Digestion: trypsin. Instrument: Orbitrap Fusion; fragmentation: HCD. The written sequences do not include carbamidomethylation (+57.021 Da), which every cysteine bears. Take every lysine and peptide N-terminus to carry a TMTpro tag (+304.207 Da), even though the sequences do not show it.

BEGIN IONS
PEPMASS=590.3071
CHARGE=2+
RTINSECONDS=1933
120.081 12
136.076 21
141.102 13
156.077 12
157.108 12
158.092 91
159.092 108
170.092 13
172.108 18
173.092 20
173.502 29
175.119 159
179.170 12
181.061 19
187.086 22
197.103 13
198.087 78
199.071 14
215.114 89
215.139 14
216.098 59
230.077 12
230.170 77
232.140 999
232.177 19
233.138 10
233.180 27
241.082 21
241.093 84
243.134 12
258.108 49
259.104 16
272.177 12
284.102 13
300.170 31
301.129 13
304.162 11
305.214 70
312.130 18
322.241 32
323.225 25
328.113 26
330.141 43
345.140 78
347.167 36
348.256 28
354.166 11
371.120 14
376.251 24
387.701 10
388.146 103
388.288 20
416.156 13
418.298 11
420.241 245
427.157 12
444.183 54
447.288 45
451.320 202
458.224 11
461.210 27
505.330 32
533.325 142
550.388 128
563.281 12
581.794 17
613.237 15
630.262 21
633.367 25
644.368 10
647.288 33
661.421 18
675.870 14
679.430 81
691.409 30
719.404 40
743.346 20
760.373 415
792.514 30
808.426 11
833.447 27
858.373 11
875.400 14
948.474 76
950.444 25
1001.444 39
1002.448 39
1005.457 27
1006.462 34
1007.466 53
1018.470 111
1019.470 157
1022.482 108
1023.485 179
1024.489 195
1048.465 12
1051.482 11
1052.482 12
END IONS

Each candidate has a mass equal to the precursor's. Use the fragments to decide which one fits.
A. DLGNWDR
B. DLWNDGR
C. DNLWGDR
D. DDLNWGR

B, peptide DLWNDGR.

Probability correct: 99%
Labelled peaks: {"y1-H2O": 157.108, "y1-NH3": 158.092, "immonium W": 159.092, "y1": 175.119, "y2-NH3": 215.114, "int(ND)": 230.077, "y2": 232.140, "int(LW-CO)": 272.177, "int(LW)": 300.170, "int(WN)": 301.129, "cleaved tag": 305.214, "y3-NH3": 330.141, "y3": 347.167, "int(WND)": 416.156, "b1": 420.241, "y4-NH3": 444.183, "y4": 461.210, "a2": 505.330, "b2": 533.325, "p-NH3^2+": 581.794, "y5-NH3": 630.262, "y5": 647.288, "a3": 691.409, "b3": 719.404, "y6-NH3": 743.346, "y6": 760.373, "b4": 833.447, "b5": 948.474}